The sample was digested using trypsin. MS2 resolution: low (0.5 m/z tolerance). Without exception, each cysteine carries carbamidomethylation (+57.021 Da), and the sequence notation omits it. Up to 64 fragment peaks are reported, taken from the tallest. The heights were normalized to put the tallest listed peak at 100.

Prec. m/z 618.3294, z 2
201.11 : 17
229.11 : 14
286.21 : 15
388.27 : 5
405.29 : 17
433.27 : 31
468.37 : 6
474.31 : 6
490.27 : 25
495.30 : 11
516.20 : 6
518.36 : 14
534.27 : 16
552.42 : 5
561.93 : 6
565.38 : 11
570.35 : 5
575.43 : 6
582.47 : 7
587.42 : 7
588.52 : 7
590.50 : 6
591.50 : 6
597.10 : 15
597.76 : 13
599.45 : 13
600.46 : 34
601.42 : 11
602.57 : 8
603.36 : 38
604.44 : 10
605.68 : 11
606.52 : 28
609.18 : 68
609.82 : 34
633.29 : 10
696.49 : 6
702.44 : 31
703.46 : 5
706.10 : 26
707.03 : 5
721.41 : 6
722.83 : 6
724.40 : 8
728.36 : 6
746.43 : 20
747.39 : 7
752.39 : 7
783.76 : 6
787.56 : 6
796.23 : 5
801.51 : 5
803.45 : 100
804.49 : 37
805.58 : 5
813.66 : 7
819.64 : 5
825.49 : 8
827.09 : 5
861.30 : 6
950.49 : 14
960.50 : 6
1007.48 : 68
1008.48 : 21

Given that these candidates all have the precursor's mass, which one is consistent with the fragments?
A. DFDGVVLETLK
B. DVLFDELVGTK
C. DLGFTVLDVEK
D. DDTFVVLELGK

C; DLGFTVLDVEK.

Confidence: 99%
Fragment ions:
201.11,a2
229.11,b2
286.21,b3
405.29,a4
433.27,b4
490.27,y4
495.30,y9-H2O 2+
516.20,b5-H2O
534.27,b5
603.36,y5
604.44,y5 13C
609.18,precursor-H2O 2+
633.29,b6
702.44,y6
703.46,y6 13C
728.36,b7-H2O
746.43,b7
747.39,b7 13C
803.45,y7
804.49,y7 13C
950.49,y8
960.50,b9
1007.48,y9
1008.48,y9 13C